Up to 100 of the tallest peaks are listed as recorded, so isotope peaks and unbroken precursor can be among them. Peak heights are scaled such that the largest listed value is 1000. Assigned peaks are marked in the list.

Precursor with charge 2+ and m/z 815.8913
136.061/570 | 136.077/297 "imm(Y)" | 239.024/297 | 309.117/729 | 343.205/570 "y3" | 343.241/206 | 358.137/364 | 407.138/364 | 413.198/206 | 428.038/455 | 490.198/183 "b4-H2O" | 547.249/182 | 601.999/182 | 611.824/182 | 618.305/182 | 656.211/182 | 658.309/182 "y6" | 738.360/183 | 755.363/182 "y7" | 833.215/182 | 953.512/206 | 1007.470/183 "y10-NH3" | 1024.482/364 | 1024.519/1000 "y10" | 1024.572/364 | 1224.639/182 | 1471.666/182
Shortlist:
  NEYTVPTAPAEDAPR 90%
Modifications: none; Molecular formula: C70H107N19O26; Calculated monoisotopic mass: 1629.7635 Da; Precursor error: +2.8 ppm; Backbone bonds with an ion: 4 of 14; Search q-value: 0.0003; Precursor neutral mass: 1629.768 Da; Order not fixed by the main ion series: N1-V5, P6-A8, A10-D12, A13-R15

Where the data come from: Sample from Escherichia coli. Sample details: extract: phosphopeptide enrichment. Digestion enzyme: trypsin. Acquired on TripleTOF 5600.